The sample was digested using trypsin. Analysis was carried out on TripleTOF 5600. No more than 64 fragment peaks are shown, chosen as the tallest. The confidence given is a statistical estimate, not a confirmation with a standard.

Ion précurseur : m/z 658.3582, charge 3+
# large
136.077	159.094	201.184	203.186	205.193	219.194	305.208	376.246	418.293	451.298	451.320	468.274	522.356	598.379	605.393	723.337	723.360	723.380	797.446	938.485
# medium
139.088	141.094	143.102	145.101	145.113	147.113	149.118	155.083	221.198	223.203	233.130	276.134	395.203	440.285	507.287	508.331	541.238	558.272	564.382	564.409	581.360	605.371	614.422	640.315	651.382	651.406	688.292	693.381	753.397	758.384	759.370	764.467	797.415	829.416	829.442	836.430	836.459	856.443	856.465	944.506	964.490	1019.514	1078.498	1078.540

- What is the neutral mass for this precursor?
  1972.053 Da = 3 × (m/z − 1.00728).

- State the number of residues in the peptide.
  Residues: 12.

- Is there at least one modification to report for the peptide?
  Yes; an iTRAQ 8-plex tag on the N-terminus and an iTRAQ 8-plex tag on K12.

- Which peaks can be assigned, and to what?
  y1 +K(+304.21) 451.320, y2 +A 522.356, y3 +E 651.406, y4 +L 764.467, b1 +(+304.21)-A 376.246, b2 +M 507.287, b4 +TD 723.360, b5 +L 836.459, b6 +Q 964.490, b7 +N 1078.540

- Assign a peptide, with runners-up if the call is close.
  (+304.21)-AMTDLQNMLEAK(+304.21)
Estimated confidence: 90%
Alternatives: (+304.21)-YGDLANWMIPGK(+304.21) (prob. 5%)

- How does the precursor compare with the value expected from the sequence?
  Calculated m/z 658.3600 implies an error of -2.8 ppm.